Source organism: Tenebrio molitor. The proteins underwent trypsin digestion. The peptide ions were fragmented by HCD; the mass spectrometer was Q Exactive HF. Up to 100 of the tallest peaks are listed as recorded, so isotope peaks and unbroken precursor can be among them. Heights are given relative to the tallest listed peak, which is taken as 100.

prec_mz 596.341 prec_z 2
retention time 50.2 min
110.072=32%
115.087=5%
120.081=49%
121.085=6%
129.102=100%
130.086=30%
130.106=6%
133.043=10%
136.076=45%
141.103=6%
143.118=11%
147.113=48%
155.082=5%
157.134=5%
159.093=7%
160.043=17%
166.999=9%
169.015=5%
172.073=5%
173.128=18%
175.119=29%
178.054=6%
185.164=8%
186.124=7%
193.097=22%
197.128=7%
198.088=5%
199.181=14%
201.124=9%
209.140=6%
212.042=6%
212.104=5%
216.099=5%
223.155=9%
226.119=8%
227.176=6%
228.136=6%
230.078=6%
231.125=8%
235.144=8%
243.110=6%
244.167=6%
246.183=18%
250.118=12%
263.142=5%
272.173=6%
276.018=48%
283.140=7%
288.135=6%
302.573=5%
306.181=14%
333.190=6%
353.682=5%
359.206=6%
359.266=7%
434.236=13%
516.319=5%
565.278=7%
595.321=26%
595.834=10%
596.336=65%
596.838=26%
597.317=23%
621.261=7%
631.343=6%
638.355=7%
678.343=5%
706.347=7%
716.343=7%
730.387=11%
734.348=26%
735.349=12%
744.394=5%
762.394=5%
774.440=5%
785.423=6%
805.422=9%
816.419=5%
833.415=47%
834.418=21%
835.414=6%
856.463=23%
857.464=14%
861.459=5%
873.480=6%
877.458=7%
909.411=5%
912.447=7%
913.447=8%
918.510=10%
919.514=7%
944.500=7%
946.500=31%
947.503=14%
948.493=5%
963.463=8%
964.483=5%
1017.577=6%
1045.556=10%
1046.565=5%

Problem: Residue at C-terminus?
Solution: Lysine, K.

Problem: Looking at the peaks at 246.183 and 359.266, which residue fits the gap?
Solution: The observed gap, 113.083, agrees with the residue mass of leucine or isoleucine (L/I), 113.084.

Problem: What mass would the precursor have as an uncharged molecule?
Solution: The value is 1190.667 Da, the product of (m/z − 1.00728) and 2.

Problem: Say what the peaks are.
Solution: 129.102 [y1-H2O+] | 130.086 [y1-NH3+] | 130.106 [y1-H2O+ iso1] | 136.076 [Y immonium] | 147.113 [y1+] | 246.183 [y2+] | 359.266 [y3+] | 596.336 [precursor++] | 596.838 [precursor++ iso1] | 621.261 [b5+] | 706.347 [a6+] | 716.343 [b6-H2O+] | 734.348 [b6+] | 735.349 [b6+ iso1] | 805.422 [a7+] | 833.415 [b7+] | 834.418 [b7+ iso1] | 835.414 [b7+ iso2] | 918.510 [a8+] | 919.514 [a8+ iso1] | 946.500 [b8+] | 947.503 [b8+ iso1] | 1017.577 [a9+] | 1045.556 [b9+] | 1046.565 [b9+ iso1]

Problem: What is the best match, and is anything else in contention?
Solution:
1) ERGDYIVIVK	95%

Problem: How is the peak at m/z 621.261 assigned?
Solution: m/z 621.261 = b5+; the first 5 residues (ERGDY), charge 1+.

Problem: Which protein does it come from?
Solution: Calponin-homology (CH) domain-containing protein (GEV33_006062, A0A8J6HDC3), residues 2618 to 2627.

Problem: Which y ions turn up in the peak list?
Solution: y1, y2 and y3.

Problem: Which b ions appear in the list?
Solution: b5, b6, b7, b8 and b9.